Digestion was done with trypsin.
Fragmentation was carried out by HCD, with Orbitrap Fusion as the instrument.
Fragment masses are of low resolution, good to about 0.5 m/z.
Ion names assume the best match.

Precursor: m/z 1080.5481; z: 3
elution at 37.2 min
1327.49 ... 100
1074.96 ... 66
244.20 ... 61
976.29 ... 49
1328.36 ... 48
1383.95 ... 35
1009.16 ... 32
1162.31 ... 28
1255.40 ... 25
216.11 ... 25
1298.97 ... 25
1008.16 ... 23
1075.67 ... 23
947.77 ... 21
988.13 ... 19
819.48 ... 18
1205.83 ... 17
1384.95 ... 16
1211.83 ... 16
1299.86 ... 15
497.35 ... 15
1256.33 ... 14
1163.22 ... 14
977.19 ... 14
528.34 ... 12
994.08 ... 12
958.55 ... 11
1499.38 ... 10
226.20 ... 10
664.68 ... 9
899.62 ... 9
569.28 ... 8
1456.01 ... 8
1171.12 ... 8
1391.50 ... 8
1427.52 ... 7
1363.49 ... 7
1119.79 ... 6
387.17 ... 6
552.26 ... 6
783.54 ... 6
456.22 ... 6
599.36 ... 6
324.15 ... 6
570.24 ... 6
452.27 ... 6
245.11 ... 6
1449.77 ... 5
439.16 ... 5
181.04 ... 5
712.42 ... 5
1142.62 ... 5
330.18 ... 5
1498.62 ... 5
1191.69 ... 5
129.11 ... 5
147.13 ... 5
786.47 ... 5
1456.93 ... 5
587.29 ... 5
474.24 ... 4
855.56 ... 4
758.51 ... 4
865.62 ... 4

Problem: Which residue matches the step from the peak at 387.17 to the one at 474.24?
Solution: For a gap of 87.07, the match is serine (S), with residue mass 87.03.

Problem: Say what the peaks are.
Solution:
147.13	y1
244.20	y2
497.35	y5
786.47	y8
899.62	y9
664.68	y13(2+)
976.29	y19(2+)
1211.83	y24(2+)
1255.40	y25(2+)
1298.97	y26(2+)
1383.95	y28(2+)
1427.52	y29(2+)
1456.01	y30(2+)
1009.16	y31(3+)
216.11	b2
330.18	b3
387.17	b4
474.24	b5
587.29	b6
1171.12	b24(2+)
1498.62	b31(2+)
129.11	y1-H2O
226.20	y2-H2O
456.22	b5-H2O
569.28	b6-H2O
947.77	y18(2+) or b29(3+)
1162.31	y23(2+) or b24-H2O(2+)
1327.49	y27(2+) or y13
1074.96	parent-H2O(3+)

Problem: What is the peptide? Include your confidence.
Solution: SQNGSLGSSVMAAVGPPRSEGPHHITSTPGVPK, secure, 99%

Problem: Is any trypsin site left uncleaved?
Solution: Missed cleavage count: 1; located after R18.

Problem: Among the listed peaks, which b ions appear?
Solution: b2, b3, b4, b5, b6, b24 and b31.

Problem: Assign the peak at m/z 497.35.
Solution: Ion: y5. m/z: 497.35. Corresponds to the last 5 residues (PGVPK), charge 1+.

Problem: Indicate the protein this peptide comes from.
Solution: Signal-induced proliferation-associated 1-like protein 1 (Sipa1l1, Q8C0T5), residues 41 to 73.